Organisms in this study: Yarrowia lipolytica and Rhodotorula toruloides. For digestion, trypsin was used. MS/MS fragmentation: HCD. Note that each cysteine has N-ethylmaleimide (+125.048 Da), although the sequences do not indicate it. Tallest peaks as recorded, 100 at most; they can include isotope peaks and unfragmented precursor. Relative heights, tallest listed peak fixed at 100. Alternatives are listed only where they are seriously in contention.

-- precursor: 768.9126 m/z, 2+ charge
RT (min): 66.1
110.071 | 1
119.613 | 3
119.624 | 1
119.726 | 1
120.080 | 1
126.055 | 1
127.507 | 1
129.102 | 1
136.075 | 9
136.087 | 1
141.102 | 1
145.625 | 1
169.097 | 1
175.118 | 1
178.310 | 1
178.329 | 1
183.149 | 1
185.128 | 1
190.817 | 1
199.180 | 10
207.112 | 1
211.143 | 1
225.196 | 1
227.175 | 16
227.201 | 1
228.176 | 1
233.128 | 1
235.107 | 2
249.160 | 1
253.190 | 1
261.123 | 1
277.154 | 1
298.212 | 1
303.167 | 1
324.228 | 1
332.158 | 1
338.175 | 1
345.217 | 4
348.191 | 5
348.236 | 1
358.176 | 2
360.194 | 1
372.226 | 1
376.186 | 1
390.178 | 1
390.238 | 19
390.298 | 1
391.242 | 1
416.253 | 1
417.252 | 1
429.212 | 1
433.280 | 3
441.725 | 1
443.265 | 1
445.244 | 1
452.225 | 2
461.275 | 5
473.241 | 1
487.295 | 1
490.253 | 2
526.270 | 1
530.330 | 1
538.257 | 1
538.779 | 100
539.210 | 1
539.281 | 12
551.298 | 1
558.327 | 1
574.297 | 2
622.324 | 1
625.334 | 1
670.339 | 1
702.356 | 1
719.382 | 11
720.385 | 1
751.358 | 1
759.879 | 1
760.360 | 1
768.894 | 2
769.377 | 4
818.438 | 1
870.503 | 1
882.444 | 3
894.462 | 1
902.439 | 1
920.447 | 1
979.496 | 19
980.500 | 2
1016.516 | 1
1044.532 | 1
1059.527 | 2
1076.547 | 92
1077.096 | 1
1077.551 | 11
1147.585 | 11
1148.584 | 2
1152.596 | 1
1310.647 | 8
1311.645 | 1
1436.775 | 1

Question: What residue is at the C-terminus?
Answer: R = arginine.

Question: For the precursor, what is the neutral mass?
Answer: 1535.811 Da, which is the difference m/z − 1.00728 multiplied by 2.

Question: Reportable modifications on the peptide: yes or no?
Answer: None.

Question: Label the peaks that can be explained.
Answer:
y1	175.118
y4	452.225
y5	551.298
y6	622.324
y7	719.382
y7^2	360.194
y8	882.444
y8^2	441.725
y9	979.496
y9^2	490.253
y10	1076.547
y10^2	538.779
y11	1147.585
y11^2	574.297
y12	1310.647
b2	227.175
b3	390.238
b4	461.275
b5	558.327
b7	818.438
y7-NH3	702.356
y10-NH3	1059.527
b3-H2O	372.226
b4-H2O	443.265
a2	199.180
a4	433.280
a5	530.330
int(AP-CO)	141.102
int(AP)	169.097
int(YA-CO)	207.112
int(PY-CO)	233.128
int(YA)	235.107
int(LY-CO)	249.160
int(PY)	261.123
int(LY)	277.154
int(YAP)	332.158
int(LYA)	348.191
int(PPY)	358.176
int(YAPP)	429.212
int(LYAP)	445.244
int(PPYPAV)	625.334
imm Y	136.075
b2 isotope	228.176
b3 isotope	391.242
y10^2 isotope	539.281
y7 isotope	720.385
y9 isotope	980.500
y10 isotope	1077.551
y11 isotope	1148.584
y12 isotope	1311.645

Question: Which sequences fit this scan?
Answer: {"LLYAPPYPAVGGYR": "99%"}

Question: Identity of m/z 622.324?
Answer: At m/z 622.324 the ion is y6, which denotes the last 6 residues (AVGGYR), charge 1+.